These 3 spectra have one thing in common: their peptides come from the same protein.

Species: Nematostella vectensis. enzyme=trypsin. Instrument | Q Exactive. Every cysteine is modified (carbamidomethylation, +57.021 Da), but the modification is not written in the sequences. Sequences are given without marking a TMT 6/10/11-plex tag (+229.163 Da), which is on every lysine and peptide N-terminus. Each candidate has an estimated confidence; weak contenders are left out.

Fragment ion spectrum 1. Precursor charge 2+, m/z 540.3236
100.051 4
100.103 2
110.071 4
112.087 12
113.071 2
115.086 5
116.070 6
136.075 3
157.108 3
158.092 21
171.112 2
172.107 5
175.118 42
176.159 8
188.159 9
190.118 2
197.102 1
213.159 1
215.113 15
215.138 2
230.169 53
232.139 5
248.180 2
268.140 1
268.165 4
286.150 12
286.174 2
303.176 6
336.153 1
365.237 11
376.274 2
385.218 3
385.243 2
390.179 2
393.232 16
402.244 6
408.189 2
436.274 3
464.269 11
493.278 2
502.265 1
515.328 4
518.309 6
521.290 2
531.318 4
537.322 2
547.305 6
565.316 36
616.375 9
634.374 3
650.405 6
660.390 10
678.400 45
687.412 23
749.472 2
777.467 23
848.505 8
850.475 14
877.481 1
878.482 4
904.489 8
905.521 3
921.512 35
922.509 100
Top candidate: YATIVAGR [very high]
Annotation:
- y1, 175.118
- y2, 232.139
- y3, 303.176
- y4, 402.244
- y5, 515.328
- y6, 616.375
- y7, 687.412
- b1, 393.232
- b2, 464.269
- b3, 565.316
- b4, 678.400
- b5, 777.467
- b6, 848.505
- b7, 905.521
- y1-H2O, 157.108
- y1-NH3, 158.092
- y2-NH3, 215.113
- y3-NH3, 286.150
- y4-NH3, 385.218
- b3-H2O, 547.305
- b4-H2O, 660.390
- a1, 365.237
- a2, 436.274
- a3, 537.322
- a4, 650.405
- a5, 749.472
- parent-H2O++, 531.318
- internal-VA, 171.112
- internal-IV, 213.159
- internal-TI, 215.138
- internal-ATI-H2O, 268.165
- internal-ATI, 286.174
- internal-ATIV, 385.243
- imm(R-NH3), 112.087
- imm(Y), 136.075
- whole tag, 230.169

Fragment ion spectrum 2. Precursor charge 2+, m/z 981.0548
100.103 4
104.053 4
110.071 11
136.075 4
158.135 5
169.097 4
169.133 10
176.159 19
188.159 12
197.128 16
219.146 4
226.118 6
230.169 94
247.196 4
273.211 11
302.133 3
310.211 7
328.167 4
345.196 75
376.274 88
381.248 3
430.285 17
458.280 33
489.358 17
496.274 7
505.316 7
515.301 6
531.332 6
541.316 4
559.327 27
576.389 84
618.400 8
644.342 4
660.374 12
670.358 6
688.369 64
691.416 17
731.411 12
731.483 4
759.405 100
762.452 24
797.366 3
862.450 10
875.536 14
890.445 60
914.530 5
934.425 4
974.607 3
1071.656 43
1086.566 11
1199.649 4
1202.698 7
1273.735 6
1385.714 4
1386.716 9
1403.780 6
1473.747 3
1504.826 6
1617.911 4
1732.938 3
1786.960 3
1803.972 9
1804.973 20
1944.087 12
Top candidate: DLTEAMPVIADSIK [very high]
Annotation:
- y1, 376.274
- y2, 489.358
- y3, 576.389
- y4, 691.416
- y5, 762.452
- y6, 875.536
- y7, 974.607
- y8, 1071.656
- y9, 1202.698
- y10, 1273.735
- b1, 345.196
- b2, 458.280
- b3, 559.327
- b4, 688.369
- b5, 759.405
- b6, 890.445
- b8, 1086.566
- b9, 1199.649
- b11, 1385.714
- b3-H2O, 541.316
- b4-H2O, 670.358
- a2, 430.285
- a3, 531.332
- a4, 660.374
- a5, 731.411
- a6, 862.450
- internal-PV-CO, 169.133
- internal-PV, 197.128
- internal-TEA, 302.133
- internal-PVI, 310.211
- internal-MPV, 328.167
- internal-PVIA, 381.248
- internal-PVIAD, 496.274
- imm(M), 104.053
- whole tag, 230.169

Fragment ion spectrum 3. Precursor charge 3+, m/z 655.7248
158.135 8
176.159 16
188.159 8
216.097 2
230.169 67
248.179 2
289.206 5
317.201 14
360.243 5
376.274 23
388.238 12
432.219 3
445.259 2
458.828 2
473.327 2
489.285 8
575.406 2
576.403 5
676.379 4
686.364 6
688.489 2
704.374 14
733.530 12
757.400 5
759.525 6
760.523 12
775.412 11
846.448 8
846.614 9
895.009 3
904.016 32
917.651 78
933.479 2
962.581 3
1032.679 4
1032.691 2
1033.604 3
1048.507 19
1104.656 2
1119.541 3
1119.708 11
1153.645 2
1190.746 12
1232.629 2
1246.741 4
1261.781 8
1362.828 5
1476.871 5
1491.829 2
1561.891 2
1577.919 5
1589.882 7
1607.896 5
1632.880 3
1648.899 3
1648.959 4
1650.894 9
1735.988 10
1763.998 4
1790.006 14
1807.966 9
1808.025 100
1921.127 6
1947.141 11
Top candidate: SATNTAASDALKK [very high]
Annotation:
- y1, 376.274
- y2, 733.530
- y3, 846.614
- y4, 917.651
- y5, 1032.679
- y6, 1119.708
- y7, 1190.746
- y8, 1261.781
- y9, 1362.828
- y10, 1476.871
- y11, 1577.919
- y12, 1648.959
- b1, 317.201
- b2, 388.238
- b3, 489.285
- b5, 704.374
- b6, 775.412
- b7, 846.448
- b8, 933.479
- b9, 1048.507
- b10, 1119.541
- b11, 1232.629
- b12, 1589.882
- b5-H2O, 686.364
- b6-H2O, 757.400
- a1, 289.206
- a2, 360.243
- a5, 676.379
- a12, 1561.891
- internal-TN, 216.097
- whole tag, 230.169

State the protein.
Talin (NEMVEDRAFT_v1g159935, A7RL15).